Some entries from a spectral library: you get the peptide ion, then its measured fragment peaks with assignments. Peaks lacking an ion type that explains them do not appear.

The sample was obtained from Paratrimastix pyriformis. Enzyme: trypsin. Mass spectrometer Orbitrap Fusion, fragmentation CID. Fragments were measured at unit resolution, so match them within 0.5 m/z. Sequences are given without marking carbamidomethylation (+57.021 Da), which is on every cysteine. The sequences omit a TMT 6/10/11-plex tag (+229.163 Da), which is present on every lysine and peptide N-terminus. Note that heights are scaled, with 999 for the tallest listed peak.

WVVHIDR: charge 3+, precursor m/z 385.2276
110.17 112 imm(H)
175.25 254 y(1)
270.89 933 y(4)^2+
290.22 190 y(2)
320.42 112 y(5)^2+
376.46 670 b(4)^2+
403.32 999 y(3)
404.42 220 y(3) isotope
416.30 81 b(1)
417.32 22 b(1) isotope
432.93 56 b(5)^2+
490.28 106 b(6)^2+
515.37 601 b(2)
516.34 256 b(2) isotope
540.31 581 y(4)
541.28 224 y(4) isotope
614.33 759 b(3)
615.39 367 b(3) isotope
639.33 32 y(5)
Certainty: almost certain

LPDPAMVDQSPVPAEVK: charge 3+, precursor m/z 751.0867
343.25 46 b(1)
376.20 174 y(1)
386.88 708 y(5)^2+
475.28 149 y(2)
476.25 55 y(2) isotope
477.36 169 b(7)^2+
484.96 440 y(7)^2+
528.45 157 y(8)^2+
555.36 81 b(3)
556.37 28 b(3) isotope
592.30 55 y(9)^2+
598.76 28 b(9)^2+
604.26 128 y(3)
605.24 46 y(3) isotope
624.30 39 a(4)
633.49 442 b(10)-H2O^2+
642.81 999 b(10)^2+
675.36 82 y(4)
676.39 34 y(4) isotope
682.08 145 b(11)-H2O^2+
699.42 46 y(11)^2+
723.36 141 b(5)
724.43 38 b(5) isotope
731.54 182 b(12)-H2O^2+
740.25 645 b(12)^2+
772.47 781 y(5)
773.56 349 y(5) isotope
854.32 159 b(6)
855.35 72 b(6) isotope
953.43 145 b(7)
954.44 63 b(7) isotope
955.12 35 y(16)^2+
968.56 596 y(7)
969.52 386 y(7) isotope
1055.62 84 y(8)
1056.57 51 y(8) isotope
1068.62 66 b(8)
1069.63 50 b(8) isotope
Certainty: almost certain

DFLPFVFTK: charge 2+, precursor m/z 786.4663
345.19 130 b(1)
376.30 63 y(1)
464.22 78 a(2)
477.29 82 y(2)
492.21 323 b(2)
493.14 25 b(2) isotope
577.33 136 a(3)
605.42 621 b(3)
624.32 192 y(3)
625.33 11 y(3) isotope
702.37 20 b(4)
723.40 70 y(4)
777.38 60 precursor-H2O^2+
849.48 74 b(5)
870.70 84 y(5)
920.60 36 a(6)
948.51 122 b(6)
967.73 999 y(6)
1080.77 108 y(7)
1095.68 58 b(7)
1196.71 27 b(8)
1227.83 79 y(8)
1228.72 17 y(8) isotope
Certainty: almost certain